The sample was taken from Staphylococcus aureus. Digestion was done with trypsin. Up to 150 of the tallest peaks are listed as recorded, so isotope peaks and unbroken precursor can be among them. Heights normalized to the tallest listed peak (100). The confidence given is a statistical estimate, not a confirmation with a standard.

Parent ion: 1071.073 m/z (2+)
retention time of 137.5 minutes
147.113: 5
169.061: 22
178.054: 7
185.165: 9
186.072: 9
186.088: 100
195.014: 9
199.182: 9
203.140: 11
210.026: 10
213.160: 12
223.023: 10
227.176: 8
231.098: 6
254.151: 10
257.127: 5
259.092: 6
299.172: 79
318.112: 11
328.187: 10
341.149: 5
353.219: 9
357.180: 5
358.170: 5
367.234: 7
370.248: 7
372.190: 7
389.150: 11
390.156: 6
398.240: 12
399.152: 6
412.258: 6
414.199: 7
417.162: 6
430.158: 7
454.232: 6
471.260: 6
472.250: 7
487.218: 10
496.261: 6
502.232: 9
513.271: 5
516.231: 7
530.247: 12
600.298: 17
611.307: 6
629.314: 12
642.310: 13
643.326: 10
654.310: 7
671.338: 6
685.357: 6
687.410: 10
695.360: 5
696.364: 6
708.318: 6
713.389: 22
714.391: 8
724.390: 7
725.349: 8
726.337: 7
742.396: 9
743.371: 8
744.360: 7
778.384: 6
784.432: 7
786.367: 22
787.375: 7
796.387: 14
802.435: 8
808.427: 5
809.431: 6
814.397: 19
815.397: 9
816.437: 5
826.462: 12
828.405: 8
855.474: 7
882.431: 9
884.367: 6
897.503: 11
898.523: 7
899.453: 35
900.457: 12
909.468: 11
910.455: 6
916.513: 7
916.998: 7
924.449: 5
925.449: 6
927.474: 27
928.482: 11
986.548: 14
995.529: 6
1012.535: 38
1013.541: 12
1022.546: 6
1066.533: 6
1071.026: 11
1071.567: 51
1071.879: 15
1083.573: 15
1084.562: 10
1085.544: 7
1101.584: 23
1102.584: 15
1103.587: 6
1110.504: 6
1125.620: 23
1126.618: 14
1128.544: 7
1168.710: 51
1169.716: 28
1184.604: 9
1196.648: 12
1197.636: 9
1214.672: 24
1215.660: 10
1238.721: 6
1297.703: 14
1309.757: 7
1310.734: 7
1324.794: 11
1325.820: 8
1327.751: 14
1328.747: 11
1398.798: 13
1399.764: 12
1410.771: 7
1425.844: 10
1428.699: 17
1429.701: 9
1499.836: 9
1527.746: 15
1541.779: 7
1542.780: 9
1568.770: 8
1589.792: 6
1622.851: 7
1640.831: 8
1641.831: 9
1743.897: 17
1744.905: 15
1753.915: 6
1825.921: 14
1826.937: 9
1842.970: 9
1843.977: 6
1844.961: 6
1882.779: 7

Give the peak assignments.
203.140 (y2 +LA); 687.410 (y6); 802.435 (y7 +D); 986.548 (y9 +AL); 1101.584 (y10 +D); 1214.672 (y11 +I); 1327.751 (y12 +L); 1398.798 (y13 +A); 1499.836 (y14 +T); 1743.897 (y16 +DE); 1842.970 (y17 +V); 186.088 (b2 +GQ); 299.172 (b3 +I); 398.240 (b4 +V); 513.271 (b5 +D); 642.310 (b6 +E); 814.397 (b8 +TA); 927.474 (b9 +L); 1568.770 (b15); 1825.921 (b17 +KE); 784.432 (y7-H2O); 897.503 (y8-H2O); 1083.573 (y10-H2O); 1084.562 (y10-NH3); 1196.648 (y11-H2O); 1197.636 (y11-NH3); 1309.757 (y12-H2O); 1310.734 (y12-NH3); 169.061 (b2-NH3); 725.349 (b7-H2O); 726.337 (b7-NH3); 796.387 (b8-H2O); 909.468 (b9-H2O); 910.455 (b9-NH3); 1022.546 (b10-H2O); 370.248 (a4); 185.165 (IV-CO internal); 199.182 (LI-CO internal); 213.160 (IV internal); 227.176 (LI internal); 231.098 (ET internal); 328.187 (IVD internal); 358.170 (DNK internal); 372.190 (NKE internal); 414.199 (ALDN internal); 417.162 (DETA internal); 471.260 (LDNK internal); 487.218 (DNKE internal); 815.397 (b8 iso1); 928.482 (b9 iso1); 1102.584 (y10 iso1); 1103.587 (y10 iso2); 1328.747 (y12 iso1); 1744.905 (y16 iso1); 1826.937 (b17 iso1); 1843.977 (y17 iso1)

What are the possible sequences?
GQIVDETALIDALDNKEILA
Confidence in the match: confident
Lower-ranked matches: -

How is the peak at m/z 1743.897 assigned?
m/z 1743.897 is labelled y16, which refers to the last 16 residues (DETALIDALDNKEILA), charge 1+.

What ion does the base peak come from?
Ion b2 is the peak at m/z 186.088: the first 2 residues (GQ), charge 1+.

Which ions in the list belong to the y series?
y2, y6, y7, y9, y10, y11, y12, y13, y14, y16 and y17.